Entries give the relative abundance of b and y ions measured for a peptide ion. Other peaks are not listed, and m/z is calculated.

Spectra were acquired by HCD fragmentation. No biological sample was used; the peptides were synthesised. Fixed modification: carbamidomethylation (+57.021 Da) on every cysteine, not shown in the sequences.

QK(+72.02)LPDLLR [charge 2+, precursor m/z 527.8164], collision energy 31
175.119 63 y1
288.203 71 y2
307.187 14 y5++
329.182 21 b2
363.729 5 y6++
401.287 17 y3
442.266 8 b3
516.314 10 y4
539.319 1 b4
613.367 100 y5
726.451 40 y6
926.567 7 y7

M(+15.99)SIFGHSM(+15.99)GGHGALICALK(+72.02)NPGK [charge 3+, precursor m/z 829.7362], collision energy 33
147.113 35 y1
204.134 22 y2
235.075 38 b2
301.187 100 y3
345.157 13 b6++
348.159 32 b3
415.230 40 y4
615.346 21 y5
616.253 22 b12++
651.771 48 b13++
708.313 29 b14++
728.430 14 y6
764.855 11 b15++
799.467 16 y7
996.991 7 y19++
1313.725 9 y12

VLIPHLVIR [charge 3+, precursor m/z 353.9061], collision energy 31
175.119 21 y1
213.160 14 b2
288.203 1 y2
319.211 64 y5++
367.737 100 y6++
387.271 16 y3
424.279 16 y7++
480.821 1 y8++
500.355 35 y4
637.414 21 y5
734.467 39 y6
847.551 1 y7

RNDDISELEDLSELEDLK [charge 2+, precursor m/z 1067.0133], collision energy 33
147.113 46 y1
260.197 78 y2
271.151 6 b2
375.224 39 y3
386.178 31 b3
501.205 64 b4
504.266 22 y4
536.749 7 b9++
594.262 13 b10++
614.289 22 b5
617.350 22 y5
650.804 8 b11++
694.320 7 b12++
701.321 10 b6
746.393 9 y6
830.364 43 b7
833.425 17 y7
874.428 2 y15++
943.448 25 b8
946.509 18 y8
1061.536 9 y9
1072.491 31 b9
1187.517 100 b10
1190.579 10 y10
1300.602 27 b11
1303.663 9 y11
1387.634 12 b12
1516.676 35 b13
1519.737 6 y13
1629.760 9 b14
1632.821 9 y14
1758.803 9 b15
1873.830 41 b16
1986.914 5 b17

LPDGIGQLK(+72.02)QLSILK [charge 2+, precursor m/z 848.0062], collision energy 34
147.113 47 y1
211.144 28 b2
260.197 50 y2
326.171 14 b3
373.281 14 y3
383.193 74 b4
460.313 42 y4
496.277 16 b5
497.782 9 b9++
553.298 7 b6
573.397 20 y5
681.357 16 b7
701.456 22 y6
791.464 31 y14++
794.441 18 b8
901.572 41 y7
994.557 19 b9
1014.656 42 y8
1122.615 40 b10
1142.714 16 y9
1199.736 100 y10
1312.820 10 y11
1369.841 23 y12
1484.868 30 y13

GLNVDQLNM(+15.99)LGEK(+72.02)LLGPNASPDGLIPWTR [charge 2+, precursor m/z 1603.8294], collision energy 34
175.119 22 y1
559.299 100 y4
842.488 48 y7
1054.568 19 y9
1480.754 32 y14

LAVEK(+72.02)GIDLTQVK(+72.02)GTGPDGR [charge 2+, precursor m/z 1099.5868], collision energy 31
175.119 53 y1
185.128 23 b2
232.140 50 y2
284.197 30 b3
413.239 12 b4
444.220 21 y4
501.242 47 y5
602.289 18 y6
613.356 36 b5
659.311 100 y7
670.377 20 b6
764.902 4 y14++
783.461 16 b7
859.427 93 y8
893.471 19 y16++
898.488 16 b8
926.507 3 b17++
957.992 3 y17++
958.495 31 y9
1011.572 5 b9
1086.554 41 y10
1112.620 15 b10
1187.601 43 y11
1300.686 22 y12
1339.747 14 b12
1415.713 62 y13
1528.797 12 y14
1539.863 1 b13
1585.818 52 y15
1697.932 4 b15
1754.953 2 b16
1785.934 4 y16
1914.977 4 y17

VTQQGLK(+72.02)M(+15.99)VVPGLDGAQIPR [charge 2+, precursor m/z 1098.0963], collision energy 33
175.119 3 y1
201.123 1 b2
272.172 14 y2
329.182 1 b3
385.256 4 y3
457.241 1 b4
513.314 2 y4
514.262 4 b5
627.346 3 b6
641.373 24 y6
756.400 5 y7
827.462 3 b7
869.484 1 y8
926.505 5 y9
974.498 3 b8
1023.558 100 y10
1073.566 3 b9
1122.627 21 y11
1221.695 14 y12
1368.730 7 y13
1568.846 4 y14
1738.952 3 y16